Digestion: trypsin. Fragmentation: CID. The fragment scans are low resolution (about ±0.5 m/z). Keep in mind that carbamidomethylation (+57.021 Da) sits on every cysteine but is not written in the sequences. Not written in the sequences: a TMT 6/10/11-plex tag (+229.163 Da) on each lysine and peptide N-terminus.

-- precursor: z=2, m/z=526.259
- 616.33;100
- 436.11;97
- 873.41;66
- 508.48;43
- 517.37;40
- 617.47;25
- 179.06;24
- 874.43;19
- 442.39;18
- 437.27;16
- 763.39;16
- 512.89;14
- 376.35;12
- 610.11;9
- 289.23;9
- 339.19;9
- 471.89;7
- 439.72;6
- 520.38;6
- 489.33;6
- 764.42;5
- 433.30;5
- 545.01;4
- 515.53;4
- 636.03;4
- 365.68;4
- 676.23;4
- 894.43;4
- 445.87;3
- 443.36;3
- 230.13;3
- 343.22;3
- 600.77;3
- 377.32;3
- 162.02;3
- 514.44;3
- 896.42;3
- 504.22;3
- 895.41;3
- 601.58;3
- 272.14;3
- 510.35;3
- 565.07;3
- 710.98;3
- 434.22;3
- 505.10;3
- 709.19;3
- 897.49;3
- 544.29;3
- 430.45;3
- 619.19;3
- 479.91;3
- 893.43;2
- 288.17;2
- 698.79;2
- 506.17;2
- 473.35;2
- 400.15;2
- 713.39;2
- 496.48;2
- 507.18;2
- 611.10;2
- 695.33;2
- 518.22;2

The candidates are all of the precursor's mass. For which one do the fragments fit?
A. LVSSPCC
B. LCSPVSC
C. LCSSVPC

A (LVSSPCC).

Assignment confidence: 95%
Matched peaks:
179.06 → y1+
339.19 → y2+
436.11 → y3+
610.11 → y5+
709.19 → y6+
343.22 → b1+
442.39 → b2+
616.33 → b4+
713.39 → b5+
873.41 → b6+
517.37 → precursor-H2O++
437.27 → y3+ 13C
443.36 → b2+ 13C
611.10 → y5+ 13C
617.47 → b4+ 13C
874.43 → b6+ 13C